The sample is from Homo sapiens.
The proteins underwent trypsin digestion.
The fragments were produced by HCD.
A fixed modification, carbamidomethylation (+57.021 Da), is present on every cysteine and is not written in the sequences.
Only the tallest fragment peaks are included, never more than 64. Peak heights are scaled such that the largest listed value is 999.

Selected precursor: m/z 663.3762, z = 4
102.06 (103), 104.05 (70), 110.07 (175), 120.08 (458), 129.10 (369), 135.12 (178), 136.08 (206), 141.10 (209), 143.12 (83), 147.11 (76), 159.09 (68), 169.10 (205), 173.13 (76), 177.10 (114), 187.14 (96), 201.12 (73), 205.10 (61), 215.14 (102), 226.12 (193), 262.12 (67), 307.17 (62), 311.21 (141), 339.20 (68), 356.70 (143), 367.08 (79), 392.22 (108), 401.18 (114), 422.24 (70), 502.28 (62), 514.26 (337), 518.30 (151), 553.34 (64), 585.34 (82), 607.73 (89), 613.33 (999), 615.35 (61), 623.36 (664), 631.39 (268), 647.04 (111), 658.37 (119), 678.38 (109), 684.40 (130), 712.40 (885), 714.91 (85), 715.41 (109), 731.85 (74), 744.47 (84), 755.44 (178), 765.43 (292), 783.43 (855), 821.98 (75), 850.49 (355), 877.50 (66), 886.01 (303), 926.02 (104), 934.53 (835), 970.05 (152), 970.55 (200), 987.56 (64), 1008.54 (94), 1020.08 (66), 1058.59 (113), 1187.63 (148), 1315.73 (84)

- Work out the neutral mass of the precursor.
  Taking the proton mass 1.00728 off the m/z and then multiplying by 4 gives 2649.476 Da.

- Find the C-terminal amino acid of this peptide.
  It is lysine (K).

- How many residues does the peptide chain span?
  It has 24 residues.

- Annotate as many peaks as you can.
  y1+ +K 147.11
y4+ +QRS 518.30
y5+ +L 631.39
y6+ +I 744.47
y8+ +NE 987.56
y9+ +A 1058.59
y10+ +E 1187.63
y11+ +K 1315.73
y11++ 658.37
y12++ +L 714.91
y13++ +T 765.43
y14++ +I 821.98
y15++ +G 850.49
y16++ +A 886.01
y17++ +P 934.53
y17+++ 623.36
y18++ +A 970.05
y18+++ 647.04
b3+ +RED 401.18
b4+ +L 514.26
b5+ +V 613.33
b5++ 307.17
b6+ +V 712.40
b6++ 356.70
b7+ +A 783.43
b7++ 392.22
b10+ +PAG 1008.54
y1-H2O+ 129.10
y16-NH3++ 877.50
y17-NH3++ 926.02
a6+ 684.40
a7+ 755.44
AP-CO internal 141.10
AP internal 169.10
IT-CO internal 187.14
IT internal 215.14
PAG internal 226.12
VAPA internal 339.20
PAGITL internal 553.34
imm(E) 102.06
y12++ iso1 715.41
y18++ iso1 970.55

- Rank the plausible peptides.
  REDLVVAPAGITLKEANEILQRSK
Confidence in the match: 0.99

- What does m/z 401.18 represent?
  Assignment for m/z 401.18: b3+, i.e. the first 3 residues (RED), charge 1+.

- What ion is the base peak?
  Ion b5+ is the peak at m/z 613.33: the first 5 residues (REDLV), charge 1+.